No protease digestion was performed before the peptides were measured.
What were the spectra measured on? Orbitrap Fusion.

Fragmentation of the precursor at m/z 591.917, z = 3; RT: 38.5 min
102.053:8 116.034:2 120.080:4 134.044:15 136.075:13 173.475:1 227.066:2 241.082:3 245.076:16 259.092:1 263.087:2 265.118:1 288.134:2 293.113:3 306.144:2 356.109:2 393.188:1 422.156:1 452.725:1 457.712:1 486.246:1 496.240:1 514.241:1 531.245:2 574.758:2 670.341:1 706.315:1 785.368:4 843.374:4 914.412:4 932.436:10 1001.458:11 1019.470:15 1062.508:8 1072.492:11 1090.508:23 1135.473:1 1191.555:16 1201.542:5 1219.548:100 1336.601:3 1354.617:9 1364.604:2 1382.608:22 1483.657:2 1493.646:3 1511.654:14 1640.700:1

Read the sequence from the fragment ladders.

The precursor at m/z 591.917, charge 3+, has a neutral mass of 1772.729 Da.

b series, read from the N-terminus, beginning at a proton (1.007):
b(n) 306.144: +305.137 = residues left unassigned
b(n) 514.241: +208.097 = a gap that could be A + H
b(n) 670.341: +156.100 = R
b(n) 785.368: +115.027 = D
b(n) 932.436: +147.068 = F
b(n) 1019.470: +87.034 = S
b(n) 1090.508: +71.038 = A
b(n) 1219.548: +129.040 = E
b(n) 1382.608: +163.060 = Y
b(n) 1511.654: +129.046 = E
b(n) 1640.700: +129.046 = E
The gap from the last b ion to the whole peptide (MH+, less water) is 115.03, which corresponds to D

What the steps support is [305.137 Da][208.097 Da]RDFSAEYEED; they leave the rest open.

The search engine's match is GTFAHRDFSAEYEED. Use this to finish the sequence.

The gap of 305.137 is GTF, calculated 305.138.
The gap of 208.097 is AH, calculated 208.096.
Whole peptide: calculated 1772.728 Da, measured 1772.729.

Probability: 99%
Matched peaks: 134.04 = y1; 263.09 = y2; 306.14 = b3; 514.24 = b5; 670.34 = b6; 785.37 = b7; 393.19 = b7²⁺; 932.44 = b8; 1019.47 = b9; 1090.51 = b10; 1219.55 = b11; 1382.61 = b12; 1511.65 = b13; 1640.70 = b14; 116.03 = y1-H2O; 245.08 = y2-H2O; 288.13 = b3-H2O; 457.71 = b8-H2O²⁺; 1001.46 = b9-H2O; 1072.49 = b10-H2O; 1201.54 = b11-H2O; 1364.60 = b12-H2O; 1493.65 = b13-H2O; 486.25 = a5; 1062.51 = a10; 1191.56 = a11; 1354.62 = a12; 1483.66 = a13; 241.08 = int(EE-H2O); 259.09 = int(EE); 265.12 = int(EY-CO); 293.11 = int(EY); 422.16 = int(EYE); 120.08 = F immonium; 136.08 = Y immonium